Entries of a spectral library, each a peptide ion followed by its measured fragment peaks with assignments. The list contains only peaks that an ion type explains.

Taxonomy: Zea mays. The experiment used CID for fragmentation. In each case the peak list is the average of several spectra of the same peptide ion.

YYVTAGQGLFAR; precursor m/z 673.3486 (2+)
picco 299.14: 34 [a2+]
picco 300.13: 9 [a2+ 13C]
picco 327.13: 30 [b2+]
picco 328.13: 4 [b2+ 13C]
picco 364.18: 3 [int YVT]
picco 393.22: 7 [y3+]
picco 426.21: 9 [b3+]
picco 460.74: 4 [y9++]
picco 506.31: 6 [y4+]
picco 509.24: 6 [b4-H2O+]
picco 510.28: 4 [y10++]
picco 527.24: 6 [b4+]
picco 563.32: 15 [y5+]
picco 580.28: 6 [b5-H2O+]
picco 655.32: 4 [b6+]
picco 664.34: 14 [parent-H2O++]
picco 691.39: 8 [y6+]
picco 731.37: 6 [y7-NH3+]
picco 748.40: 49 [y7+]
picco 819.44: 53 [y8+]
picco 920.49: 100 [y9+]
picco 1002.51: 4 [y10-NH3+]
picco 1019.55: 44 [y10+]
picco 1182.62: 5 [y11+]
Certainty: 0.99

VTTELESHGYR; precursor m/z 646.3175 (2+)
picco 284.15: 13 [b3-H2O+]
picco 344.18: 5 [int TEL]
picco 395.20: 23 [y3+]
picco 403.21: 4 [a4+]
picco 413.19: 10 [b4-H2O+]
picco 431.21: 21 [b4+]
picco 445.22: 6 [int TTEL]
picco 495.72: 10 [y8++]
picco 515.23: 5 [y4-NH3+]
picco 532.25: 21 [y4+]
picco 537.24: 19 [y9-H2O++]
picco 544.29: 8 [b5+]
picco 546.25: 47 [y9++]
picco 587.77: 17 [y10-H2O++]
picco 596.77: 56 [y10++]
picco 619.28: 71 [y5+]
picco 637.30: 19 [parent-H2O++]
picco 730.32: 8 [y6-H2O+]
picco 731.31: 6 [y6-NH3+]
picco 748.33: 100 [y6+]
picco 861.41: 74 [y7+]
picco 972.44: 5 [y8-H2O+]
picco 973.43: 6 [y8-NH3+]
picco 990.45: 47 [y8+]
picco 1073.49: 4 [y9-H2O+]
picco 1091.50: 62 [y9+]
picco 1192.55: 15 [y10+]
Certainty: 0.99

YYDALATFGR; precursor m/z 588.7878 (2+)
picco 350.13: 7 [int YDA]
picco 379.20: 3 [y3+]
picco 442.15: 18 [b3+]
picco 480.25: 14 [y4+]
picco 513.19: 8 [b4+]
picco 551.29: 43 [y5+]
picco 664.37: 31 [y6+]
picco 735.40: 41 [y7+]
picco 850.43: 100 [y8+]
picco 1013.49: 17 [y9+]
picco 1014.51: 6 [y9+ 13C]
Certainty: 0.99

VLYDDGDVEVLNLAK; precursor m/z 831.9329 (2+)
picco 445.27: 41 [y4+]
picco 558.35: 40 [y5+]
picco 644.33: 48 [y12++]
picco 657.43: 31 [y6+]
picco 725.85: 91 [y13++]
picco 786.46: 100 [y7+]
picco 823.39: 30 [parent-NH3++]
picco 885.53: 46 [y8+]
picco 1000.55: 15 [y9+]
picco 1057.58: 33 [y10+]
picco 1172.60: 37 [y11+]
picco 1287.61: 53 [y12+]
Certainty: 0.99

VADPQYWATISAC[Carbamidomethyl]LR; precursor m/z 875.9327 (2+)
picco 286.14: 16 [b3+]
picco 389.17: 13 [int PQY]
picco 448.23: 14 [y3+]
picco 504.20: 12 [int DPQY]
picco 511.24: 26 [b5+]
picco 519.26: 14 [y4+]
picco 606.29: 51 [y5+]
picco 674.30: 74 [b6+]
picco 719.38: 26 [y6+]
picco 724.84: 9 [y12-NH3++]
picco 733.36: 100 [y12++]
picco 790.87: 27 [y13++]
picco 820.42: 48 [y7+]
picco 860.38: 34 [b7+]
picco 866.92: 12 [parent-H2O++]
picco 891.46: 77 [y8+]
picco 931.42: 13 [b8+]
picco 1032.47: 7 [b9+]
picco 1077.54: 51 [y9+]
picco 1240.61: 16 [y10+]
picco 1241.60: 17 [y10+ 13C]
Certainty: 0.99

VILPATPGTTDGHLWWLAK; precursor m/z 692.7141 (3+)
picco 213.16: 11 [b2+]
picco 326.24: 11 [b3+]
picco 383.22: 8 [int LPAT]
picco 517.30: 8 [y4+]
picco 584.29: 43 [y16+++]
picco 621.99: 33 [y17+++]
picco 703.39: 9 [y5+]
picco 741.37: 59 [y13++]
picco 791.89: 24 [y14++]
picco 816.46: 7 [y6+]
picco 827.41: 14 [y15++]
picco 866.93: 11 [y16-H2O++]
picco 875.94: 100 [y16++]
picco 932.48: 28 [y17++]
picco 1010.54: 6 [y8+]
Certainty: 0.99